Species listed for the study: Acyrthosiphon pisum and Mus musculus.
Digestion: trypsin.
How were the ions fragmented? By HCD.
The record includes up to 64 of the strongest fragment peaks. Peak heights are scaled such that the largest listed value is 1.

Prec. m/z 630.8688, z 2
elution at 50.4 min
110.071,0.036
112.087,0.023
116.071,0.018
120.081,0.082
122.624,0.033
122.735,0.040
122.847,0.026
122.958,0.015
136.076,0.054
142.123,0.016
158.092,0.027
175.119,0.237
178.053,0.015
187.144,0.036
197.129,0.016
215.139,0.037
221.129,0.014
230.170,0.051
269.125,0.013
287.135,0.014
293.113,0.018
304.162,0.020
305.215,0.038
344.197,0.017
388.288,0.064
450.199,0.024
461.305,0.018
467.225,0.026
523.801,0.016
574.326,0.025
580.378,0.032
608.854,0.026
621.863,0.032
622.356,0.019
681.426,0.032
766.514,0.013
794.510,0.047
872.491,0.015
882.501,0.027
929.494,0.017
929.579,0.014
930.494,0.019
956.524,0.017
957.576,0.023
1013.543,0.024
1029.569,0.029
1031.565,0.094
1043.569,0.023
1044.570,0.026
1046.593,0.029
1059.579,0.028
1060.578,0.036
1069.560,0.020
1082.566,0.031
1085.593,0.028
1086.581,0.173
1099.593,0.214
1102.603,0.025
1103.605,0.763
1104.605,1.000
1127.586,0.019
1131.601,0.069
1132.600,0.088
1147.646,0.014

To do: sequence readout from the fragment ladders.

Precursor m/z 630.8688 at 2+ works out to 1259.723 Da neutral mass.

The y ions, taken from the C-terminus, build up from water plus a proton (19.018):
y1 175.119: +156.101 = R
y2 304.162: +129.043 = E
y3 467.225: +163.063 = Y
y5 1046.593: +579.368 = perhaps F + K(+304.21) (order unknown)
y6 1147.646: +101.053 = T
Difference between MH+ and the last y ion: 113.08 = L/I

From the N-terminus, the b series, with one proton (1.007) as its origin:
b2 215.139: +214.132 = perhaps L/I + T (order unknown)
b4 794.510: +579.371 = perhaps F + K(+304.21) (order unknown)
b5 957.576: +163.066 = Y
The last b ion falls 285.14 short of MH+ minus water, which corresponds to perhaps E + R, or V + W (order unknown)

What the steps support is LT<579.371>YER; they leave the rest open. Any L could be I.

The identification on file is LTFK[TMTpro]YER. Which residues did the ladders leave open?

The gap of 579.371 is FK[TMTpro], calculated 579.371.
The peptide's calculated mass is 1259.720 Da.

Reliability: 98%
Interpreted peaks: {"112.087": "immonium R-NH3", "120.081": "immonium F", "136.076": "immonium Y", "158.092": "y1-NH3", "175.119": "y1", "187.144": "a2", "197.129": "b2-H2O", "215.139": "b2", "287.135": "y2-NH3", "304.162": "y2", "305.215": "cleaved tag", "344.197": "b3-H2O", "450.199": "y3-NH3", "467.225": "y3", "523.801": "y5++", "574.326": "y6++", "621.863": "prec-H2O++", "622.356": "prec-NH3++", "681.426": "int. TFK[TMTpro]", "766.514": "a4", "794.510": "b4", "882.501": "y4-NH3", "929.579": "a5", "957.576": "b5", "1029.569": "y5-NH3", "1046.593": "y5", "1147.646": "y6"}